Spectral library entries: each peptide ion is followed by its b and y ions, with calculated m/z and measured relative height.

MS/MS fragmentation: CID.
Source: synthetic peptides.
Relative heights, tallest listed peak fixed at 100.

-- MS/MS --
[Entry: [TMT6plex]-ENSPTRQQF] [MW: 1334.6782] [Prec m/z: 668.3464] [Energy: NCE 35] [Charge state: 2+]
m/z | Height | ion
:--- | :--- | :---
359.213 | 22 | b1
388.706 | 3 | y6²⁺
422.203 | 9 | y3
432.222 | 3 | y7²⁺
457.748 | 38 | b6²⁺
473.256 | 32 | b2
489.244 | 12 | y8²⁺
521.778 | 45 | b7²⁺
560.288 | 38 | b3
578.305 | 17 | y4
585.807 | 100 | b8²⁺
657.341 | 8 | b4
679.352 | 3 | y5
758.388 | 23 | b5
776.405 | 31 | y6
863.437 | 18 | y7
914.489 | 14 | b6
977.480 | 31 | y8
1042.548 | 6 | b7

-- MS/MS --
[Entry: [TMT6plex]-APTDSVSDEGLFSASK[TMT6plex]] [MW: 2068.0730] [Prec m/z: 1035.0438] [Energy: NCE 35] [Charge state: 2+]
m/z | Height | ion
:--- | :--- | :---
301.207 | 10 | b1
376.276 | 9 | y1
463.308 | 17 | y2
499.308 | 3 | b3
534.345 | 11 | y3
614.335 | 100 | b4
621.377 | 28 | y4
684.864 | 2 | y11²⁺
701.367 | 14 | b5
768.445 | 32 | y5
800.435 | 14 | b6
881.529 | 8 | y6
884.944 | 14 | y15²⁺
887.467 | 6 | b7
938.551 | 42 | y7
1002.494 | 63 | b8
1067.593 | 66 | y8
1131.537 | 19 | b9
1182.620 | 12 | y9
1188.558 | 8 | b10
1269.652 | 38 | y10
1301.642 | 14 | b11
1368.721 | 7 | y11
1448.711 | 11 | b12
1455.753 | 84 | y12
1535.743 | 4 | b13
1570.780 | 4 | y13
1606.780 | 4 | b14
1671.828 | 1 | y14
1693.812 | 4 | b15
1768.880 | 35 | y15

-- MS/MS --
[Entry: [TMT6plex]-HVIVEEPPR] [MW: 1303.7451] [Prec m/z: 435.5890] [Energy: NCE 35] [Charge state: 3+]
m/z | Height | ion
:--- | :--- | :---
175.119 | 9 | y1
185.116 | 17 | y3²⁺
233.652 | 9 | b2²⁺
272.172 | 8 | y2
290.194 | 80 | b3²⁺
314.158 | 5 | y5²⁺
339.729 | 78 | b4²⁺
363.693 | 68 | y6²⁺
367.229 | 24 | b1
369.224 | 86 | y3
404.250 | 83 | b5²⁺
420.235 | 16 | y7²⁺
466.298 | 77 | b2
468.771 | 97 | b6²⁺
498.267 | 59 | y4
517.298 | 2 | b7²⁺
565.824 | 5 | b8²⁺
579.382 | 100 | b3
627.310 | 82 | y5
678.450 | 19 | b4
726.378 | 72 | y6
807.493 | 4 | b5
839.462 | 2 | y7
936.535 | 1 | b6

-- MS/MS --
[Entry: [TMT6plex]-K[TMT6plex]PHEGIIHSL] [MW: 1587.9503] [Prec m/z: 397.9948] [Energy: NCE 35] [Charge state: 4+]
m/z | Height | ion
:--- | :--- | :---
132.102 | 2 | y1
219.134 | 15 | y2
274.518 | 21 | b3³⁺
291.684 | 2 | y5²⁺
294.218 | 7 | b1²⁺
317.532 | 65 | b4³⁺
320.195 | 3 | y6²⁺
336.539 | 34 | b5³⁺
342.744 | 9 | b2²⁺
356.193 | 10 | y3
374.234 | 12 | b6³⁺
384.716 | 4 | y7²⁺
411.274 | 100 | b3²⁺
411.929 | 48 | b7³⁺
453.246 | 1 | y8²⁺
457.615 | 56 | b8³⁺
469.277 | 9 | y4
475.795 | 5 | b4²⁺
486.626 | 36 | b9³⁺
504.306 | 9 | b5²⁺
560.848 | 16 | b6²⁺
582.361 | 3 | y5
587.428 | 3 | b1
617.390 | 36 | b7²⁺
639.382 | 11 | y6
768.425 | 2 | y7

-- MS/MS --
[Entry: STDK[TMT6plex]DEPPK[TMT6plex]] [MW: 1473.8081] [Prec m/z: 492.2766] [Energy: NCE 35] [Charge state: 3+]
m/z | Height | ion
:--- | :--- | :---
189.087 | 1 | b2
237.168 | 6 | y2²⁺
285.694 | 100 | y3²⁺
331.190 | 2 | b4²⁺
350.216 | 2 | y4²⁺
376.276 | 6 | y1
388.703 | 3 | b5²⁺
407.729 | 2 | y5²⁺
453.224 | 38 | b6²⁺
473.328 | 19 | y2
501.751 | 4 | b7²⁺
550.277 | 2 | b8²⁺
570.381 | 21 | y3
586.358 | 2 | y6²⁺
643.871 | 1 | y7²⁺
661.372 | 6 | b4
699.424 | 1 | y4
776.399 | 2 | b5
905.441 | 24 | b6

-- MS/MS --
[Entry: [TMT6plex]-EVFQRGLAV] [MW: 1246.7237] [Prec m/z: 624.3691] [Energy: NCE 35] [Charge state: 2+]
m/z | Height | ion
:--- | :--- | :---
189.123 | 3 | y2
359.213 | 36 | b1
445.266 | 59 | y8²⁺
458.281 | 26 | b2
473.769 | 14 | b6²⁺
515.330 | 5 | y5
530.311 | 47 | b7²⁺
565.830 | 100 | b8²⁺
605.350 | 23 | b3
643.389 | 6 | y6
733.408 | 27 | b4
790.457 | 32 | y7
889.509 | 47 | b5
946.531 | 1 | b6
1059.615 | 3 | b7
1130.652 | 1 | b8

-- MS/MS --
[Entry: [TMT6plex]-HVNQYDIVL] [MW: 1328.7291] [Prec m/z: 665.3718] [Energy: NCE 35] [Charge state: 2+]
m/z | Height | ion
:--- | :--- | :---
231.170 | 2 | y2
436.235 | 1 | b5²⁺
466.298 | 1 | b2
493.748 | 53 | b6²⁺
550.290 | 100 | b7²⁺
599.825 | 95 | b8²⁺
622.345 | 1 | y5
708.399 | 1 | b4
871.462 | 2 | b5
986.489 | 5 | b6
1099.573 | 7 | b7

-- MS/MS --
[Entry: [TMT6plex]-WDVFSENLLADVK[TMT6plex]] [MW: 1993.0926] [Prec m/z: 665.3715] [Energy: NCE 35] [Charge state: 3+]
m/z | Height | ion
:--- | :--- | :---
295.689 | 1 | y3²⁺
331.208 | 3 | y4²⁺
376.276 | 100 | y1
387.750 | 2 | y5²⁺
416.250 | 1 | b1
444.292 | 2 | y6²⁺
475.344 | 62 | y2
531.276 | 9 | b2
565.835 | 7 | y8²⁺
590.371 | 59 | y3
609.351 | 10 | y9²⁺
630.345 | 23 | b3
661.408 | 7 | y4
774.492 | 20 | y5
777.413 | 10 | b4
789.932 | 3 | y12²⁺
864.445 | 2 | b5
887.576 | 1 | y6
993.488 | 3 | b6
1107.531 | 12 | b7
1220.615 | 8 | b8
1519.763 | 1 | b11

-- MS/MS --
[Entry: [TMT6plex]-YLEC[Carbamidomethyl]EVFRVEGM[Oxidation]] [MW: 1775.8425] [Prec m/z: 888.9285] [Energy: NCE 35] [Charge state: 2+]
m/z | Height | ion
:--- | :--- | :---
393.234 | 19 | b1
506.318 | 16 | b2
607.287 | 8 | y5
635.360 | 35 | b3
636.273 | 7 | y10²⁺
663.839 | 39 | b8²⁺
692.815 | 2 | y11²⁺
713.374 | 21 | b9²⁺
754.355 | 6 | y6
777.895 | 100 | b10²⁺
795.391 | 8 | b4
806.406 | 42 | b11²⁺
853.424 | 11 | y7
924.433 | 32 | b5
982.466 | 4 | y8
1023.502 | 32 | b6
1142.497 | 19 | y9
1170.570 | 13 | b7
1271.539 | 8 | y10
1326.671 | 3 | b8
1384.624 | 9 | y11
1425.740 | 2 | b9
1554.782 | 5 | b10

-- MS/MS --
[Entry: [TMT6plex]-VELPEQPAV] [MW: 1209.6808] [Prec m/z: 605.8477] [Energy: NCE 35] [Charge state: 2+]
m/z | Height | ion
:--- | :--- | :---
286.176 | 47 | y3
329.239 | 1 | b1
414.235 | 3 | y4
458.281 | 4 | b2
543.277 | 1 | y5
571.365 | 14 | b3
640.330 | 10 | y6
753.414 | 1 | y7
797.461 | 6 | b5
925.519 | 100 | b6

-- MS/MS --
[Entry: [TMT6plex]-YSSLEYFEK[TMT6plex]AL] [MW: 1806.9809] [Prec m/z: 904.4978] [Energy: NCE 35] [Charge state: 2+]
m/z | Height | ion
:--- | :--- | :---
393.234 | 6 | b1
480.266 | 5 | b2
560.397 | 10 | y3
564.811 | 1 | y7²⁺
567.298 | 6 | b3
680.382 | 8 | b4
689.440 | 9 | y4
708.385 | 2 | y10²⁺
803.432 | 100 | b9²⁺
809.424 | 22 | b5
836.508 | 10 | y5
838.950 | 95 | b10²⁺
972.488 | 7 | b6
999.571 | 16 | y6
1119.556 | 6 | b7
1128.614 | 11 | y7
1241.698 | 5 | y8
1248.599 | 13 | b8
1328.730 | 6 | y9
1415.762 | 11 | y10

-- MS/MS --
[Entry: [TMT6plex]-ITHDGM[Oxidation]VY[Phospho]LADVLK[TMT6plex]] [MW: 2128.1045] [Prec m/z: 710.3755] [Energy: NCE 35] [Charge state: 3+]
m/z | Height | ion
:--- | :--- | :---
343.254 | 4 | b1
376.276 | 49 | y1
377.208 | 13 | b5²⁺
444.302 | 2 | b2
450.726 | 8 | b6²⁺
489.360 | 59 | y2
500.260 | 13 | b7²⁺
565.807 | 2 | y7²⁺
581.361 | 7 | b3
588.428 | 19 | y3
615.341 | 4 | y8²⁺
621.775 | 32 | b8²⁺
678.317 | 69 | b9²⁺
688.859 | 29 | y9²⁺
696.388 | 20 | b4
703.455 | 18 | y4
713.836 | 4 | b10²⁺
753.409 | 5 | b5
771.349 | 100 | b11²⁺
774.492 | 22 | y5
820.883 | 59 | b12²⁺
843.412 | 2 | y12²⁺
877.425 | 22 | b13²⁺
887.576 | 9 | y6
893.936 | 2 | y13²⁺
900.445 | 4 | b6
999.513 | 2 | b7
1130.606 | 5 | y7
1229.674 | 2 | y8

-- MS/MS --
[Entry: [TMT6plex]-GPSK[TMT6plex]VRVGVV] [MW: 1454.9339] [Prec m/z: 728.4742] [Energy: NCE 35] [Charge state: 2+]
m/z | Height | ion
:--- | :--- | :---
287.192 | 13 | b1
464.305 | 6 | b5²⁺
471.276 | 3 | b3
493.340 | 1 | y7²⁺
529.346 | 11 | y5
536.856 | 2 | y8²⁺
542.356 | 51 | b6²⁺
585.382 | 28 | y9²⁺
591.890 | 7 | b7²⁺
620.401 | 36 | b8²⁺
628.414 | 15 | y6
669.935 | 100 | b9²⁺
828.534 | 14 | b4
927.603 | 9 | b5
985.672 | 5 | y7
1072.704 | 3 | y8
1169.757 | 28 | y9
1182.772 | 1 | b7
1239.794 | 1 | b8